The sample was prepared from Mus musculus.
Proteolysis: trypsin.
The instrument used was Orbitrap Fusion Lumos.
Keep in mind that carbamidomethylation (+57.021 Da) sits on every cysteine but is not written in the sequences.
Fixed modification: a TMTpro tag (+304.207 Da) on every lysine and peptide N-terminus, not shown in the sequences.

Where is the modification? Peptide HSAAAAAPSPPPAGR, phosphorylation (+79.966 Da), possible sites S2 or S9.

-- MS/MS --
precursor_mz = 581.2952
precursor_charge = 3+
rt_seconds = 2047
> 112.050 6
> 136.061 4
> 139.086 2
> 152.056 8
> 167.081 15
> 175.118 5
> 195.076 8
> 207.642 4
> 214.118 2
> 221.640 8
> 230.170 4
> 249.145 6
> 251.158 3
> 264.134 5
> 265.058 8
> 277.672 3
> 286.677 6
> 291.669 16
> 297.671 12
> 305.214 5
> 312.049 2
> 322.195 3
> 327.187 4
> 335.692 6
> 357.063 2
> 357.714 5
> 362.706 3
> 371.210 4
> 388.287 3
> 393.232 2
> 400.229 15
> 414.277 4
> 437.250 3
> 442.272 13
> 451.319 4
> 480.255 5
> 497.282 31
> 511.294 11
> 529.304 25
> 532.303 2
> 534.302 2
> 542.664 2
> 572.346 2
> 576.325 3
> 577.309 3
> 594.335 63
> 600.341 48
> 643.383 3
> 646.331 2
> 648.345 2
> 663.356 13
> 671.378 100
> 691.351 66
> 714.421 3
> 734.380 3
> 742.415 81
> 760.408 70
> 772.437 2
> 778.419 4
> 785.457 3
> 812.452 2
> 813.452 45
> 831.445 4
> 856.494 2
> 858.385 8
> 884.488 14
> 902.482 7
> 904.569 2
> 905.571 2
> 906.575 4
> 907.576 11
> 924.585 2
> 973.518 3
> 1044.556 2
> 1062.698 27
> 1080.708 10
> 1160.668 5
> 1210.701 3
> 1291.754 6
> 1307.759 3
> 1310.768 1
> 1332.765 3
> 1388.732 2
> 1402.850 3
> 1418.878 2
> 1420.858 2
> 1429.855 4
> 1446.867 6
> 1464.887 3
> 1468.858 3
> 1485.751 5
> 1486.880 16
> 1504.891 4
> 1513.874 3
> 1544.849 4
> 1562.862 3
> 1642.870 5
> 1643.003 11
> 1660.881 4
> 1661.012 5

Site: S9. Peptide: HSAAAAAPS[Phospho]PPPAGR. The assignment to S9 agrees with b3 at 600.341, b5 at 742.415 and b6 at 813.452, while the assignment to S2 does not.

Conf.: 99%
Assignments:
* 671.378 = b4
* 742.415 = b5
* 760.408 = y8-H3PO4
* 594.335 = y6
* 600.341 = b3
* 813.452 = b6
* 497.282 = y5
* 529.304 = b2
* 291.669 = b3-H2O 2+
* 400.229 = y4
* 884.488 = b7
* 442.272 = b1
* 663.356 = y7-H3PO4
* 297.671 = y6 2+
* 511.294 = b2-H2O
* 858.385 = y8
* 265.058 = PS[Phospho] internal
* 221.640 = b1 2+
* 902.482 = y10-H3PO4
* 249.145 = y5 2+
* 175.118 = y1
* 480.255 = y5-NH3
* 305.214 = tag ion
* 831.445 = y9-H3PO4
* 327.187 = b4-H2O 2+
* 414.277 = a1
* 973.518 = y11-H3PO4
* 362.706 = b5-H2O 2+
* 577.309 = y6-NH3
* 714.421 = a5
* 643.383 = a4
* 785.457 = a6
* 856.494 = a7
* 572.346 = a3
* 1044.556 = y12-H3PO4
* 214.118 = AAA internal